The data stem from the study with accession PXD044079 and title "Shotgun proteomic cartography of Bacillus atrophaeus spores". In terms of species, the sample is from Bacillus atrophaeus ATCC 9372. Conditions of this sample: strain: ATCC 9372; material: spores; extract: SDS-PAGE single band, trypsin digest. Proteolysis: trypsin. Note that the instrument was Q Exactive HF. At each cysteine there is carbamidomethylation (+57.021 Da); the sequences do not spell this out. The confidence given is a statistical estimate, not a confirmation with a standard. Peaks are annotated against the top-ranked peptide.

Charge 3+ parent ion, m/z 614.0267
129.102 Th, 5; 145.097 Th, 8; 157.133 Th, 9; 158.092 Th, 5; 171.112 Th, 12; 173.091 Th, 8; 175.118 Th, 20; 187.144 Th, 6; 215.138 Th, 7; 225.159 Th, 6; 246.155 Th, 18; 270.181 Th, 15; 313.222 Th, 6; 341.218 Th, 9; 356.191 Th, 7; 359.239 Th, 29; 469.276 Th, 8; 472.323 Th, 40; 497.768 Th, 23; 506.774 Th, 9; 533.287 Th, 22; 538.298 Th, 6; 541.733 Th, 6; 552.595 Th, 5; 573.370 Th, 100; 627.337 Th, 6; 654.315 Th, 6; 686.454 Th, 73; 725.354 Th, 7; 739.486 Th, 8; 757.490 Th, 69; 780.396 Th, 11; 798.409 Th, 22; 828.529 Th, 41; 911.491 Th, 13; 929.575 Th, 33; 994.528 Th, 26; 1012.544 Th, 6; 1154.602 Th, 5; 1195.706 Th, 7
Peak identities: 175.12: y1 | 246.16: y2 | 359.24: y3 | 472.32: y4 | 573.37: y5 | 686.45: y6 | 757.49: y7 | 828.53: y8 | 929.58: y9 | 171.11: b2 | 270.18: b3 | 341.22: b4 | 469.28: b6 | 798.41: b11 | 911.49: b12 | 1012.54: b13 | 1154.60: b15 | 158.09: y1-NH3 | 739.49: y7-H2O | 1195.71: y13-H2O | 538.30: b7-H2O | 780.40: b11-H2O | 994.53: b13-H2O | 313.22: a4 | 145.10: TA-CO internal | 173.09: TA internal | 187.14: LT-CO internal | 215.14: LT internal
Peptide candidates: {"IGVAGASAGGGLTAALTLLAR": "secure, 99%"}
Modified residues: none
Formula: C80H142N24O25
Explained intensity: 85%
Backbone bonds with an ion: 14 of 20
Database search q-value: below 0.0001
Organism: Bacillus atrophaeus
Precursor neutral mass: 1839.058 Da